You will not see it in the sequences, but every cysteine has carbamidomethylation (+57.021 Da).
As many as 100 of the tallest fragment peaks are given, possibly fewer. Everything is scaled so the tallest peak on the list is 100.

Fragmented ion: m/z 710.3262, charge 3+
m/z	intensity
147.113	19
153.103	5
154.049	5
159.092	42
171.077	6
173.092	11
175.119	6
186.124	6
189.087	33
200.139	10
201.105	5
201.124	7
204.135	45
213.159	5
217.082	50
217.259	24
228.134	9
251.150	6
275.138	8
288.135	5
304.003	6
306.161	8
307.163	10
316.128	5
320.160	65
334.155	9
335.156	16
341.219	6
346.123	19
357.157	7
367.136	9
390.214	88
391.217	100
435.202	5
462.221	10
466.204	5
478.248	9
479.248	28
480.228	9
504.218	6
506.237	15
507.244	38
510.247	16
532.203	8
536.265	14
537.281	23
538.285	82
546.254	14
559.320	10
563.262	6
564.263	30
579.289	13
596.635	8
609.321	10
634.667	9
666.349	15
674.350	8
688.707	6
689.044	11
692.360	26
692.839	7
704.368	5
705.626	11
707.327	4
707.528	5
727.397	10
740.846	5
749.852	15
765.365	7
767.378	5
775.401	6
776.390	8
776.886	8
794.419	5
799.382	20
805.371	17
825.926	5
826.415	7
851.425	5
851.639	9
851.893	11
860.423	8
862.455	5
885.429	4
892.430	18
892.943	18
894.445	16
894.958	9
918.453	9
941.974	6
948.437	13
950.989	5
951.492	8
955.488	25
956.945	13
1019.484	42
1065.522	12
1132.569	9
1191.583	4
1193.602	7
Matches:
1) SEEWVDNHLPM[+15.9949]TDAELAR (prob. 0.99)
Modifications: oxidation on M11
Monoisotopic mass: 2127.9531 Da
Intensity explained: 26%
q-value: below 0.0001
Protein: Perilipin (PLIN3, Q3SX32)
Species: Bos taurus
Measured neutral mass: 2127.957 Da
Order not shown by the fragments: S1-E2, D6-H8, P10-M11, A14-A17
Interpreted peaks: 217.082 b2; 1019.484 y9; 159.092 immonium W; 189.087 a2; 955.488 y9-CH4SO; 799.382 y14++; 346.123 b3; 892.430 y15++; 510.247 y9++; 749.852 y13++; 956.945 y16++; 948.437 y16-NH3++; 559.320 y5; 478.248 y9-CH4SO++; 1132.569 y10; 367.136 internal DNH; 860.423 y15-CH4SO++; 674.350 y6; 532.203 b4; 175.119 y1; 775.401 y7; 466.204 internal VDNH; 740.846 y13-H2O++

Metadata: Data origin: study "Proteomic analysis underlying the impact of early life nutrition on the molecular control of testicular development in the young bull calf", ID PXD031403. Source species: Bos taurus. Conditions of this sample: material: testes parenchyma. Proteolytic enzyme: trypsin. Mass spectrometer Q Exactive, fragmentation HCD.